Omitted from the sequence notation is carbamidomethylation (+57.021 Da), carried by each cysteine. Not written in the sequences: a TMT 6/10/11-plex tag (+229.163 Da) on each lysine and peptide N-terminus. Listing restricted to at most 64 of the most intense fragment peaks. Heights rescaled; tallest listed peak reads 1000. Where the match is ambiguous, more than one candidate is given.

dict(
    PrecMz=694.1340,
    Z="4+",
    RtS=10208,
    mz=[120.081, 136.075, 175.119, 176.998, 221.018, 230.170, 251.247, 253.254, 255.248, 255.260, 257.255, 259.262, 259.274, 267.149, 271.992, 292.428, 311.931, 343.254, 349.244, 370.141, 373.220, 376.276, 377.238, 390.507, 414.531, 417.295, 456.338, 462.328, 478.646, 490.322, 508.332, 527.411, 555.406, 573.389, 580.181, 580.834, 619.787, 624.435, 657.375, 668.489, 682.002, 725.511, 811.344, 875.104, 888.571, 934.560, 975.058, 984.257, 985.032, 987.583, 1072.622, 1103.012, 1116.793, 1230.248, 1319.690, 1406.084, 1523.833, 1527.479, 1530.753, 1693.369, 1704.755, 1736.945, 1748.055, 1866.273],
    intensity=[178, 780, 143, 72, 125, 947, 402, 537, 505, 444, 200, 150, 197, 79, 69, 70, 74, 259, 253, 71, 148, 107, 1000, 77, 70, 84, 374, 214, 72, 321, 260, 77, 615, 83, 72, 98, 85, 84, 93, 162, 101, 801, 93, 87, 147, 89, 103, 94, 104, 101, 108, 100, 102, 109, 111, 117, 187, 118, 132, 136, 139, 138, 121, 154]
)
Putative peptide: LLVIGYITDYESDQGFKPTR (confidence 0.90)
Backbone bonds with an ion: 9 of 19
From protein: Enoyl reductase (ER) domain-containing protein (MGAL_10B037349, A0A8B6CCE9)
Taxon: Mytilus galloprovincialis
Order taken from the database: I7-Q14, G15-K17, P18-T19
Assigned peaks: whole tag 230.170; b5 725.511; Imm-Y 136.075; b3 555.406; b2 456.338; b1 343.254; Imm-F 120.081; b4 668.489; y3 373.220; b6 888.571; y1 175.119; y6 934.560; a3 527.411

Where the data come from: The origin of the sample is Mytilus galloprovincialis. Sample conditions: material: oocytes; multiplexed conditions: seawater control, DMSO 1.5 M, ethylene glycol 1.5 M, each cryoprotectant with flash freezing or monitored slow freezing; fraction: 7. Enzymatic digestion was performed using trypsin. Run on LTQ Orbitrap Elite.